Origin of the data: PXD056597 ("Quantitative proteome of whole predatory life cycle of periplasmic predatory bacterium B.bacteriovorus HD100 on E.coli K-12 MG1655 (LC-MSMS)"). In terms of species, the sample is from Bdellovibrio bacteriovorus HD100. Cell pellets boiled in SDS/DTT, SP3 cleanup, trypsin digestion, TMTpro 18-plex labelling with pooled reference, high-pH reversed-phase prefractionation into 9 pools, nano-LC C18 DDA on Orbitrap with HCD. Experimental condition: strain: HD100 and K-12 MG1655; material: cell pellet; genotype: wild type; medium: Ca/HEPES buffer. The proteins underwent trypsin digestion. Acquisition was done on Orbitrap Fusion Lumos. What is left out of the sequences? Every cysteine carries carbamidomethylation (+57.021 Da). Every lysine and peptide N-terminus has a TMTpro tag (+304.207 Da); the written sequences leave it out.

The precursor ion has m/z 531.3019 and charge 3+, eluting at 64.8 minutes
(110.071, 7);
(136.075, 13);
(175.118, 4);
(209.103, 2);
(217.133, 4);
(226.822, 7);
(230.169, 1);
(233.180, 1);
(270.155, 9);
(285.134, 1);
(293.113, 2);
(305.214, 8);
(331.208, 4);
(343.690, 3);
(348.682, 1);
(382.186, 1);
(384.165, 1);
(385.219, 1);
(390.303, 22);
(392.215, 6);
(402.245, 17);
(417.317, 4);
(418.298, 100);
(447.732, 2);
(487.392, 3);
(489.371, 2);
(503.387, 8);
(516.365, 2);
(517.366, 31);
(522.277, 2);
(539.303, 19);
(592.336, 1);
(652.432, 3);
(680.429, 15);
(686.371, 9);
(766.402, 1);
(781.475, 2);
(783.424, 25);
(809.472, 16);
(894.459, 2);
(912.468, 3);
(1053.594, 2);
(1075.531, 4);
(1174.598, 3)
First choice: LVYEPFHAGVR
Posterior probability: 0.99
Not ruled out: none close
Mods: only the fixed ones
Chemical formula: C69[13C]7H115N17[15N]2O18
Error: -0.3 ppm
Explained intensity: 91%
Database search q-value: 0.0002
Protein: Putative formiminoglutamase (Bd1603, Q6MMM4)
Species: Bdellovibrio bacteriovorus
Assignments: 175.118 -> y1 +R, 331.208 -> y3 +GV, 402.245 -> y4 +A, 539.303 -> y5 +H, 270.155 -> y5^2+, 686.371 -> y6 +F, 343.690 -> y6^2+, 783.424 -> y7 +P, 392.215 -> y7^2+, 912.468 -> y8 +E, 1075.531 -> y9 +Y, 1174.598 -> y10 +V, 418.298 -> b1 +L, 517.366 -> b2 +V, 680.429 -> b3 +Y, 809.472 -> b4 +E, 1053.594 -> b6 +PF, 385.219 -> y4-17, 522.277 -> y5-17, 766.402 -> y7-17, 894.459 -> y8-18, 447.732 -> y8-18^2+, 390.303 -> a1, 489.371 -> a2, 652.432 -> a3, 781.475 -> a4, 209.103 -> int(HA), 285.134 -> int(FH), 293.113 -> int(YE), 382.186 -> int(PFH), 110.071 -> imm H, 136.075 -> imm Y, 305.214 -> whole tag